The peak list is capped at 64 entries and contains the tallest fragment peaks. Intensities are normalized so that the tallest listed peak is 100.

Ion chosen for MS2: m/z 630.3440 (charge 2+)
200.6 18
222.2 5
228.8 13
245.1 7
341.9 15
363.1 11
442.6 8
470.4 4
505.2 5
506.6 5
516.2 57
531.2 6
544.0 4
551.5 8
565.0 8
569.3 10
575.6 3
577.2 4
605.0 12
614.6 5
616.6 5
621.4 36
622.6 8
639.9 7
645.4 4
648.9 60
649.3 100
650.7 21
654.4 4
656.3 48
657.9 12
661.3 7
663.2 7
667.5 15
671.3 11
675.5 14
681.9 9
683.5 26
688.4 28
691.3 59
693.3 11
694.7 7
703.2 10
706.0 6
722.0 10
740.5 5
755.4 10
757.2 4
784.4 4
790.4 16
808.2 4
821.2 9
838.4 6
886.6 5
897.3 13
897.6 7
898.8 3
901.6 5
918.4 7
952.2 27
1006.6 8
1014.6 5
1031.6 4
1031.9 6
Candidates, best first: {"DIIQVNTLSEK": "very strong, 99%"}
PTMs: none; Molecular formula: C54H94N14O20; Precursor mass error: -2.7 ppm; Share of listed intensity explained: 32%; Bonds covered: 7 of 10; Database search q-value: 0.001; From protein: Ion-translocating oxidoreductase complex subunit B (rnfB, K0NK38); Organism: Desulfobacula toluolica; Order not shown by the fragments: D1-I2, S9-K11
Ions assigned:
363.1 y3
577.2 y5
691.3 y6
790.4 y7
918.4 y8
1031.6 y9
516.2 y9^2
228.8 b2
341.9 b3
470.4 b4
569.3 b5
683.5 b6
784.4 b7
897.3 b8
1014.6 y9-NH3
621.4 p-H2O^2

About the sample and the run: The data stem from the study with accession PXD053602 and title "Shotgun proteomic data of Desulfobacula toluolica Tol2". Sampled organism(s): Desulfobacula toluolica Tol2. Sample conditions: strain: Tol2; material: cells. The peptides result from digestion with trypsin. These spectra were measured on Bruker Daltonics amaZon series. Low-resolution MS/MS; allow 0.5 m/z on fragment masses.